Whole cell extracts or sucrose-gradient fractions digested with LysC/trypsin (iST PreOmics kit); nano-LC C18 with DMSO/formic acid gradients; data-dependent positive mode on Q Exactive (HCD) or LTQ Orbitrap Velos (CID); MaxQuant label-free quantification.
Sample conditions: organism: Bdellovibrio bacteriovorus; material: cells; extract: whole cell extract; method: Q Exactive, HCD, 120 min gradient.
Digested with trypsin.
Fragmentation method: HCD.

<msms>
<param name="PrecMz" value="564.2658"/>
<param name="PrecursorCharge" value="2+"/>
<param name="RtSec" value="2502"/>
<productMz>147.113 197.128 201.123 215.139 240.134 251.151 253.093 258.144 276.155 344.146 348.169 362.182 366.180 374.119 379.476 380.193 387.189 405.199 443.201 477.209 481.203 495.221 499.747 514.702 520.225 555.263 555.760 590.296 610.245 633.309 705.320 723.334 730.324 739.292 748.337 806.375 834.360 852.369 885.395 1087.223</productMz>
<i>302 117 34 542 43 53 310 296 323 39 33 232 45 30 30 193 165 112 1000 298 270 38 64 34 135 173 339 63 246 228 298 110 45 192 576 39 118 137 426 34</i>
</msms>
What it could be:
1. EIHDLDEEK 0.99
Elemental formula: C47H74N12O20
Precursor mass error: +2.5 ppm
Cleavages seen: 8 of 8
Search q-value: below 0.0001
Protein's organism: Bdellovibrio bacteriovorus
Observed mass: 1126.517 Da
Identified fragments:
147.113  y_1 +K
276.155  y_2 +E
405.199  y_3 +E
520.225  y_4 +D
633.309  y_5 +L
748.337  y_6 +D
885.395  y_7 +H
443.201  y_7++
499.747  y_8++ +I
380.193  b_3 +EIH
495.221  b_4 +D
723.334  b_6 +LD
852.369  b_7 +E
258.144  y_2-H2O
387.189  y_3-H2O
730.324  y_6-H2O
362.182  b_3-H2O
477.209  b_4-H2O
590.296  b_5-H2O
705.320  b_6-H2O
834.360  b_7-H2O
215.139  a_2
555.263  p-H2O++
251.151  internal IH
253.093  internal HD
344.146  internal DLD
366.180  internal IHD
374.119  internal DEE
481.203  internal HDLD